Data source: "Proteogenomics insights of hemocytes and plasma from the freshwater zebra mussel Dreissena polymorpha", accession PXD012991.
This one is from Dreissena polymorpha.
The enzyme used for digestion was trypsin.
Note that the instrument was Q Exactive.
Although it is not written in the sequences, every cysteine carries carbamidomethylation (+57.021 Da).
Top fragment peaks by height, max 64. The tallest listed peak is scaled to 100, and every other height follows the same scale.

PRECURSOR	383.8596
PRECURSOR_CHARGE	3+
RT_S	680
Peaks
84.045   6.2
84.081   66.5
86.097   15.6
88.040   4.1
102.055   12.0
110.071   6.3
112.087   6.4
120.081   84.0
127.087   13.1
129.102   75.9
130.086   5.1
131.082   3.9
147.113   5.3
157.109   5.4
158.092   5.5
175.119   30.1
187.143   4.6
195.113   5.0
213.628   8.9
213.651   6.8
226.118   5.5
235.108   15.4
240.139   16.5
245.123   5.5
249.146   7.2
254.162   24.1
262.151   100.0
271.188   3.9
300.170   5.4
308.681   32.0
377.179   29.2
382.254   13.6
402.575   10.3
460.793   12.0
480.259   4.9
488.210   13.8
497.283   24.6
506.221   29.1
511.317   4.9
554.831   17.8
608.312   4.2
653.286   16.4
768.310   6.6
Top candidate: RPKDFEDSR
Match probability: 99%
PTMs: none; Elemental formula: C48H76N16O17; Precursor error: -0.4 ppm; Source protein: Uncharacterized protein (DPMN_114026, A0A9D4KJ51); Protein positions: 570-578; Observed mass: 1148.557 Da; Residues the ladder does not order: R1-P2
Peak assignments:
  84.045 E-H2O immonium
  84.081 K-NH3 immonium
  88.040 D immonium
  102.055 E immonium
  112.087 R-NH3 immonium
  120.081 F immonium
  157.109 y1-H2O+
  158.092 y1-NH3+
  175.119 y1+
  240.139 b4-H2O++
  245.123 y2-NH3+
  249.146 b4++
  254.162 b2+
  262.151 y2+
  377.179 y3+
  382.254 b3+
  480.259 b4-NH3+
  488.210 y4-H2O+
  497.283 b4+
  506.221 y4+
  653.286 y5+
  768.310 y6+